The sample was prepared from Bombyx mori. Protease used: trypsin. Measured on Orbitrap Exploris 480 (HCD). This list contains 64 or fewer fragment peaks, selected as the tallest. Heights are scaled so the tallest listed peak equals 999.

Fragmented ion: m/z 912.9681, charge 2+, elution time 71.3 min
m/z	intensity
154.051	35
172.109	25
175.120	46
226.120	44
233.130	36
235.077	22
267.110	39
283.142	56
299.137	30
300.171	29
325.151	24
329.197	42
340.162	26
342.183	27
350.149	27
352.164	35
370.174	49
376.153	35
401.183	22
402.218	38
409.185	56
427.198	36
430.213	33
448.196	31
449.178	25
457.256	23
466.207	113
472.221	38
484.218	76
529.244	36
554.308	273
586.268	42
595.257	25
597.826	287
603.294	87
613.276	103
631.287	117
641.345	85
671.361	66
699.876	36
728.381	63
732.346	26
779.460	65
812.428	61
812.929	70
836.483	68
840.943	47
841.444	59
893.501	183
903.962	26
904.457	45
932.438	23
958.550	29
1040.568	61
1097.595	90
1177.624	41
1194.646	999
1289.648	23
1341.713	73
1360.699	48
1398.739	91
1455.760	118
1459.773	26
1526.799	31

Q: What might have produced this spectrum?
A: {"SGGPAGGFPGFGGPKPGAGPR": "99%"}

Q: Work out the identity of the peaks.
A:
175.120: y1
226.120: internal GPA
283.142: internal GGPA
299.137: b4
329.197: y3
352.164: b5-H2O
370.174: b5
409.185: b6-H2O
427.198: b6
430.213: internal PAGGF
457.256: y5
466.207: b7-H2O
484.218: b7
554.308: y6
597.826: y13++
603.294: a8
613.276: b8-H2O
631.287: b8
671.361: y14++
699.876: y15++
728.381: y16++
779.460: y8
812.428: y18++
812.929: y18++ isotope
836.483: y9
840.943: y19++
841.444: y19++ isotope
893.501: y10
903.962: p-H2O++
904.457: p-NH3++
932.438: b11
1040.568: y11
1097.595: y12
1177.624: y13-NH3
1194.646: y13
1341.713: y14
1398.739: y15
1455.760: y16
1526.799: y17